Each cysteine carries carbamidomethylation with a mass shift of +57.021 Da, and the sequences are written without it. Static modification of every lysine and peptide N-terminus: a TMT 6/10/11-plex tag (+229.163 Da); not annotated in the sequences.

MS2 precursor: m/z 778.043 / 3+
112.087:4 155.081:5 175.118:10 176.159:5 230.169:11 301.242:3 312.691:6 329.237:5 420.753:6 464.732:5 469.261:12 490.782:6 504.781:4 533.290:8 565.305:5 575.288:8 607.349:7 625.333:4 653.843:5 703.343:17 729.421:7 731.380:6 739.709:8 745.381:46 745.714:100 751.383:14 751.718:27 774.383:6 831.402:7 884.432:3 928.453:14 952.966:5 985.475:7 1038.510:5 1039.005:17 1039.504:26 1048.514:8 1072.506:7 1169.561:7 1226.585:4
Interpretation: THRPFS(+79.97)AGPSGPGAGAGGAGGTR
Reliability: probable, 95%
Close rivals: none found
PTMs: phosphorylation on S6
Molecular formula: C92[13C]4H152N32[15N]O33P
Matched intensity: 66%
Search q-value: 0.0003
Taxon: Chlamydomonas reinhardtii
Neutral mass: 2331.107 Da
Fragment matches: 112.087 R-NH3 immonium | 155.081 int. GP | 175.118 y1 | 230.169 cleaved tag | 312.691 b3^2+ | 464.732 y12^2+ | 469.261 b6-H3PO4^2+ | 504.781 b7-H3PO4^2+ | 533.290 b8-H3PO4^2+ | 575.288 y7 | 607.349 b3-NH3 | 625.333 b10-H3PO4^2+ | 653.843 b11-H3PO4^2+ | 703.343 y9 | 745.381 parent-H3PO4^3+ | 745.714 parent-H3PO4^3+ isotope | 774.383 y10 | 831.402 y11 | 928.453 y12 | 985.475 y13 | 1072.506 y14 | 1169.561 y15 | 1226.585 y16

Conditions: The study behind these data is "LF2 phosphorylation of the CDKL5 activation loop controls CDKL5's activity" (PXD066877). In terms of species, the sample is from Chlamydomonas reinhardtii. The study asks how the kinase CDKL5 (LF5) is activated by LF2 and how its loss changes cilia in Chlamydomonas. Purified flagella from wild type and lf5 mutant cells, along with CDKL5 mutant and rescued strains, were compared by TMT-labelled proteomics and phosphoproteomics. Each run holds a TMT mix of several strains. Flagella proteins separated by SDS-PAGE, in-gel trypsin digestion, TMT 6-plex labelling, high-pH reversed-phase fractionation (8 fractions) or Fe-NTA phosphopeptide enrichment; nanoLC C18 on Q Exactive Plus or Orbitrap Fusion. Recorded for this sample: method: TMT 6-plex, Q Exactive Plus. The protease used was trypsin. Fragmentation used: HCD.